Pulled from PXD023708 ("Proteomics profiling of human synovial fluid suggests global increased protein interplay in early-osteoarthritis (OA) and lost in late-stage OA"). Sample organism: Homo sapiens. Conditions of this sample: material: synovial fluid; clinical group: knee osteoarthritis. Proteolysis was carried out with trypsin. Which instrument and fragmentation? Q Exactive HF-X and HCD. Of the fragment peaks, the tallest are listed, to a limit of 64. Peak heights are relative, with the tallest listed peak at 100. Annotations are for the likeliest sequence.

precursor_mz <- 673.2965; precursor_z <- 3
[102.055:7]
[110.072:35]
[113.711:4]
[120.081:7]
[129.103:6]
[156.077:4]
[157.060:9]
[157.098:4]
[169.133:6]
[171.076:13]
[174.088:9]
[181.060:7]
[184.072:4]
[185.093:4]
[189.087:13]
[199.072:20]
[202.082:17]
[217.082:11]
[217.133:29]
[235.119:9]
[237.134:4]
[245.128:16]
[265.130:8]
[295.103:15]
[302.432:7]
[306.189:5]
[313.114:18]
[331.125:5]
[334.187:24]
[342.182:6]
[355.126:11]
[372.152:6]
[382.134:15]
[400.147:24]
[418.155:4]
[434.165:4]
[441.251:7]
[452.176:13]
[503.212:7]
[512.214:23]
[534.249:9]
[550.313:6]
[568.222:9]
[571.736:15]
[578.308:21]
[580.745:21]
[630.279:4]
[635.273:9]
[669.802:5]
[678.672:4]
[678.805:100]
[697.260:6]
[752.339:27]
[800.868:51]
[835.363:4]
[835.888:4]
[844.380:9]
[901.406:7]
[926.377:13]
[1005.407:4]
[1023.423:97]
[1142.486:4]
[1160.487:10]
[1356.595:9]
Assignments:
y12++	678.805
y9	1023.423
y14++	800.868
imm H	110.072
int. PF-CO	217.133
y13++	752.339
int. PVH	334.187
b4-H2O	400.147
y9++	512.214
y10++	580.745
int. PFPVH	578.308
b2-H2O	199.072
b3-H2O	313.114
int. SN	202.082
int. PF	245.128
y10-H2O++	571.736
y8	926.377
a2	189.087
b2	217.082
y10	1160.487
y12	1356.595
int. SN-CO	174.088
y15++	844.380
y4	568.222
int. HP	235.119
a1	102.055
int. PFPV	441.251
imm F	120.081
y16++	901.406
y9-H2O++	503.212
int. PFP	342.182
y1-H2O	129.103
y5	697.260
b3	331.125
y12-H2O++	669.802
int. SP-CO	157.098
y9-H2O	1005.407
int. SP	185.093
int. VH	237.134
b4	418.155
y11++	630.279
int. SN-H2O	184.072
Putative peptide: ESNSPFPVHPGTAEC[Carbamidomethyl]C[Carbamidomethyl]TK
Probability correct: 99%
Bond coverage: 11 of 17 | Source protein: Vitamin D-binding protein (GC, P02774) | Protein positions: 97-114 | Species: Homo sapiens | Observed mass: 2016.868 Da | Peptide ends: one end was not made by the enzyme | Residues whose order the peaks leave open: E1-S2, G11-A13, C15-K18